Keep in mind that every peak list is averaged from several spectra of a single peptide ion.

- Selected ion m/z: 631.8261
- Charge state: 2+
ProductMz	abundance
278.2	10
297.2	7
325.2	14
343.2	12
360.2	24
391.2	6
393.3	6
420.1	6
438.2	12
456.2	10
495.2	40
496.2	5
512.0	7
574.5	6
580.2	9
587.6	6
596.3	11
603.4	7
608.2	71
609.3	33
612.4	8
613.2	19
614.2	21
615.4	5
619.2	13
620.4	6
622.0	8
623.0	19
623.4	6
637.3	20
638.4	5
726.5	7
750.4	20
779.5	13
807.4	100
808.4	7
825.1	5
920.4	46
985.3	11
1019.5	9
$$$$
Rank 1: ENVLGLPFDMK (very high, 99%)
Elemental formula: C57H91N13O17S | Share of listed intensity explained: 53% | Bonds covered: 7 of 10
Peak identities:
278.2	y_2
325.2	b_3-H2O
343.2	b_3
393.3	y_3
438.2	b_4-H2O
456.2	b_4
495.2	b_5-H2O
619.2	y_5-H2O
623.0	p-H2O^2
637.3	y_5
638.4	y_5 M+1
750.4	y_6
807.4	y_7
808.4	y_7 M+1
920.4	y_8
1019.5	y_9

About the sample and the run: Sample organism: Rattus norvegicus. Fragmentation was done with CID. Fragment masses are of low resolution, good to about 0.5 m/z.